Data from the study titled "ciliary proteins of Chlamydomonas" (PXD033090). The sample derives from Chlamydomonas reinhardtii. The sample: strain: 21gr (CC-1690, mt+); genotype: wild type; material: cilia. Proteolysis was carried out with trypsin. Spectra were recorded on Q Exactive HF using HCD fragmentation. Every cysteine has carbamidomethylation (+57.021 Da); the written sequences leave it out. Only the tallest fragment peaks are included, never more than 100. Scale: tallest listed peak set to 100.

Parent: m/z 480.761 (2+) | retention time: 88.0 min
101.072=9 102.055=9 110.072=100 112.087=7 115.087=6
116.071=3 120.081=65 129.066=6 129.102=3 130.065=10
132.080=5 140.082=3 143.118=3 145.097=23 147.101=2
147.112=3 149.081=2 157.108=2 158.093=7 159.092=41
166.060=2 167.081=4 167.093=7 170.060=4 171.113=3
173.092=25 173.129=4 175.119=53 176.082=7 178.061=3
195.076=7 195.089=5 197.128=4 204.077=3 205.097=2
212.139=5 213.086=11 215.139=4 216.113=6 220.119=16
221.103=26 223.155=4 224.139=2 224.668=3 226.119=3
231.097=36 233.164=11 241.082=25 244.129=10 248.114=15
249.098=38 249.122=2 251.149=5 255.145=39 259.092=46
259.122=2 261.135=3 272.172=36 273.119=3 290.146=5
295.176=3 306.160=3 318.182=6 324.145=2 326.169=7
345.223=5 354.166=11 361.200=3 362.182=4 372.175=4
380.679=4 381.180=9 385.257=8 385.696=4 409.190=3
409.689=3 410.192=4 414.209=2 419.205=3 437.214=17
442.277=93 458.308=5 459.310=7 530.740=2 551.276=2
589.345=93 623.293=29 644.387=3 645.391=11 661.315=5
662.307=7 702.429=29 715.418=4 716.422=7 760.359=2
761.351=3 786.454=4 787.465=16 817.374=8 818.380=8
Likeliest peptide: EEIFGLPR
ID confidence: 99%
Intensity explained: 47% | Bonds covered: 6 of 7 | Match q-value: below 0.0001 | Precursor neutral mass: 959.507 Da | Residues whose order the peaks leave open: none
Peaks accounted for: 589.345 [y5]; 442.277 [y4]; 120.081 [Imm-F]; 175.119 [y1]; 259.092 [b2]; 255.145 [y2-NH3]; 272.172 [y2]; 231.097 [a2]; 702.429 [y6]; 241.082 [b2-H2O]; 354.166 [b3-H2O]; 102.055 [a1]; 385.257 [y3]; 158.093 [y1-NH3]; 112.087 [Imm-R-NH3]; 318.182 [int IFG]; 372.175 [b3]; 143.118 [int GL-CO]; 171.113 [int GL]; 295.176 [y5^2+]; 205.097 [int FG]; 157.108 [y1-H2O]
Further peaks fit a co-eluting peptide: TAAAWLGLR (2+), giving 173.092 [b2]; 244.129 [b3]; 345.223 [y3]; 458.308 [y4]; 644.387 [y5]